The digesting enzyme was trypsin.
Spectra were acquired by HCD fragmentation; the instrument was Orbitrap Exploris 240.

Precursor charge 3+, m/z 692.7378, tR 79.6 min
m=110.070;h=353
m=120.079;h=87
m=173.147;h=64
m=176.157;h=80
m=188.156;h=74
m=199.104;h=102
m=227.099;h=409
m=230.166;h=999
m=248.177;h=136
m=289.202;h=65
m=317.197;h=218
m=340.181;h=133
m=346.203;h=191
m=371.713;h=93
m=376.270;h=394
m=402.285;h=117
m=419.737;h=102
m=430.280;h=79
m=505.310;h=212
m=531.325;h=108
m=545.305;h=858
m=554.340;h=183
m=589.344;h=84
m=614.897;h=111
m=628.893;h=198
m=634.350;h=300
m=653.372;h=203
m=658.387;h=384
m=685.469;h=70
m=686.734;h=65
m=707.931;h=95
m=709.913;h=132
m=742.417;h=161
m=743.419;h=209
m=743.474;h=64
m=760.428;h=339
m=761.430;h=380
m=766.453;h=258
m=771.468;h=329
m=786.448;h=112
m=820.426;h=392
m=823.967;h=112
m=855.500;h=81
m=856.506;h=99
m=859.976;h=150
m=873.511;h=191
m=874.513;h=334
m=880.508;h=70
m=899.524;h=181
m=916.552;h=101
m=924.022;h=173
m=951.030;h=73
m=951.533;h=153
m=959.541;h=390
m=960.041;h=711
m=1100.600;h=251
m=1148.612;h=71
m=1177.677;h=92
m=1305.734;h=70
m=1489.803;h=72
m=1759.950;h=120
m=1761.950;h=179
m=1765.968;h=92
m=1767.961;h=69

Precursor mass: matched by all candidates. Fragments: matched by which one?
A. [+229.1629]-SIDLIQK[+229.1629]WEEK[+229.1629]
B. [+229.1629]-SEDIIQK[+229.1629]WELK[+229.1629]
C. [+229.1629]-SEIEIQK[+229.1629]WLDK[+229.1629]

Answer: A

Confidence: 0.99
Interpreted peaks:
376.270 y(1)
505.310 y(2)
634.350 y(3)
820.426 y(4)
1177.677 y(5)
589.344 y(5)^2+
1305.734 y(6)
653.372 y(6)^2+
709.913 y(7)^2+
766.453 y(8)^2+
823.967 y(9)^2+
880.508 y(10)^2+
317.197 b(1)
430.280 b(2)
545.305 b(3)
658.387 b(4)
771.468 b(5)
899.524 b(6)
628.893 b(7)^2+
786.448 b(9)^2+
289.202 a(1)
402.285 a(2)
743.474 a(5)
686.734 precursor-H2O^3+
230.166 cleaved tag